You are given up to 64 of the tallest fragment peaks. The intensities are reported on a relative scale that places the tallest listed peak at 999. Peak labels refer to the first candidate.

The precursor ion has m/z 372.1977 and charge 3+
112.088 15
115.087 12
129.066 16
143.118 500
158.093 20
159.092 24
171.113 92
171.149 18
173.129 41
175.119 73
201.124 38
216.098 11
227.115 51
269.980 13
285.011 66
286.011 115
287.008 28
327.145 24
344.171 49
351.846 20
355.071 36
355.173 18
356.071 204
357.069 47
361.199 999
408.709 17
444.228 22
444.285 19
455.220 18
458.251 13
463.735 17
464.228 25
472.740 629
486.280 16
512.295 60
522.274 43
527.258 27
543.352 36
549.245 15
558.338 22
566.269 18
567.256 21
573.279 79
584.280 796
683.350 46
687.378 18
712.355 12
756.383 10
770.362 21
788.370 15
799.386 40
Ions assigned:
112.088,imm. R-NH3
129.066,internal GA
143.118,a2
158.093,y1-NH3
159.092,imm. W
171.113,b2
175.119,y1
216.098,internal GAS
344.171,y2-NH3
361.199,y2
408.709,y6(2+)
444.228,y7(2+)
463.735,y8-H2O(2+)
464.228,y8-NH3(2+)
472.740,y8(2+)
522.274,y9(2+)
573.279,y4
712.355,y5-NH3
799.386,y6-NH3
Putative peptide: AVGASRPDWR
Confidence: high, 99%
Mods: none; Formula: C48H75N17O14; Theoretical neutral mass: 1113.5679 Da; Explained intensity: 58%; Backbone bonds with an ion: 7 of 9; Protein match: Ketimine reductase mu-crystallin (CRYM, Q14894); Species: Homo sapiens; Neutral mass: 1113.571 Da

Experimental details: Organism: Homo sapiens. The method of fragmentation was HCD.